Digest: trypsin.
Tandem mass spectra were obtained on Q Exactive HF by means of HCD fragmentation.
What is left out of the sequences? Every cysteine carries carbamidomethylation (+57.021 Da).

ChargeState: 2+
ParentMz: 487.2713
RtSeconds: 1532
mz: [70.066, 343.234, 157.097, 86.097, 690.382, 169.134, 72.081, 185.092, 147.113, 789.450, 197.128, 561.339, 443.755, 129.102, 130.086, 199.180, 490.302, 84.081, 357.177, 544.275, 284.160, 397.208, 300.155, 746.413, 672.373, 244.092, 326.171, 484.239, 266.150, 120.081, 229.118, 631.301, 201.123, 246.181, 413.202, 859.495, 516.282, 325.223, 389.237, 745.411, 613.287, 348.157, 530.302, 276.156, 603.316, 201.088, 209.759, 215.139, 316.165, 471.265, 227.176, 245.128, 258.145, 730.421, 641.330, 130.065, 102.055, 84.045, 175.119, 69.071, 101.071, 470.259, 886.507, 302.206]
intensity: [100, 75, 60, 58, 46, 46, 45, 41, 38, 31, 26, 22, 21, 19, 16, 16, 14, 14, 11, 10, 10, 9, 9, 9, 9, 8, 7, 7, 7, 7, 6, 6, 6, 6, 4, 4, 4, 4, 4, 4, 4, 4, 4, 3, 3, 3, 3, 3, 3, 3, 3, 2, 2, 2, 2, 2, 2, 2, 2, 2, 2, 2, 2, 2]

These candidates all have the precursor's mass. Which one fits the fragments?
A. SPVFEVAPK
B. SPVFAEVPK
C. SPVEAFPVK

Choose C, SPVEAFPVK.

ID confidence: 99%
Assigned peaks: 147.113: y1+; 246.181: y2+; 343.234: y3+; 490.302: y4+; 561.339: y5+; 690.382: y6+; 789.450: y7+; 886.507: y8+; 443.755: y8++; 185.092: b2+; 284.160: b3+; 413.202: b4+; 484.239: b5+; 129.102: y1-H2O+; 130.086: y1-NH3+; 325.223: y3-H2O+; 672.373: y6-H2O+; 266.150: b3-H2O+; 157.097: a2+; 169.134: PV-CO internal; 197.128: PV internal; 201.088: EA internal; 201.123: VE-CO internal; 229.118: VE internal; 245.128: FP internal; 300.155: VEA internal; 316.165: AFP internal; 326.171: PVE internal; 348.157: EAF internal; 397.208: PVEA internal; 544.275: PVEAF internal; 641.330: PVEAFP internal; 70.066: P immonium; 72.081: V immonium; 84.045: E-H2O immonium; 84.081: K-NH3 immonium; 102.055: E immonium; 120.081: F immonium